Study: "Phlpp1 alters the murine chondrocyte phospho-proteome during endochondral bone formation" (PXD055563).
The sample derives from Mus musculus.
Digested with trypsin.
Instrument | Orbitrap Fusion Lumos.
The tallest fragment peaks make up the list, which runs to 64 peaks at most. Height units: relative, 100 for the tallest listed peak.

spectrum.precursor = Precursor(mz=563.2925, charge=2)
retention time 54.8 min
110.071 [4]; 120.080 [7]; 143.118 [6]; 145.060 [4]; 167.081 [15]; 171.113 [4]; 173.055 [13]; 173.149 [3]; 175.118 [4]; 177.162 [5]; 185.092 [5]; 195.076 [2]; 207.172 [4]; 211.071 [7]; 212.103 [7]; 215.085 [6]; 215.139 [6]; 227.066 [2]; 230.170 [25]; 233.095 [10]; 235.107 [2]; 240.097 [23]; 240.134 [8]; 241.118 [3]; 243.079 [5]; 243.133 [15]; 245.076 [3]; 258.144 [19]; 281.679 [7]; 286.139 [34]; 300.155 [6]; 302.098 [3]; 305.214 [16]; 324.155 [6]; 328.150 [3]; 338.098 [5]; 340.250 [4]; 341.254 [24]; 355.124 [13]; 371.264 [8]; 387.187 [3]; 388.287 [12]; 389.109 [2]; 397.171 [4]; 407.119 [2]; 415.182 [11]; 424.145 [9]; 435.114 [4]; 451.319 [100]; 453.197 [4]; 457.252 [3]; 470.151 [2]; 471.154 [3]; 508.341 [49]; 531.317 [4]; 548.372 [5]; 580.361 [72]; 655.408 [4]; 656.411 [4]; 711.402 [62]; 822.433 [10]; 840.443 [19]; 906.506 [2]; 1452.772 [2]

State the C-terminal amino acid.
Lysine, i.e. K.

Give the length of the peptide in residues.
7 residues in total.

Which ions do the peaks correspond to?
451.319 is y1 | 580.361 is y2 | 711.402 is y3 | 840.443 is y4 | 173.055 is b2 | 286.139 is b3 | 415.182 is b4 | 822.433 is y4-H2O | 397.171 is b4-H2O | 145.060 is a2 | 258.144 is a3 | 387.187 is a4 | 143.118 is internal-GL-CO | 171.113 is internal-GL | 215.139 is internal-LE-CO | 243.133 is internal-LE | 300.155 is internal-GLE | 305.214 is whole tag

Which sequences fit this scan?
DGLEMEK[+304.2071]
ID confidence: almost certain, 98%

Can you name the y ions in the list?
y1, y2, y3 and y4.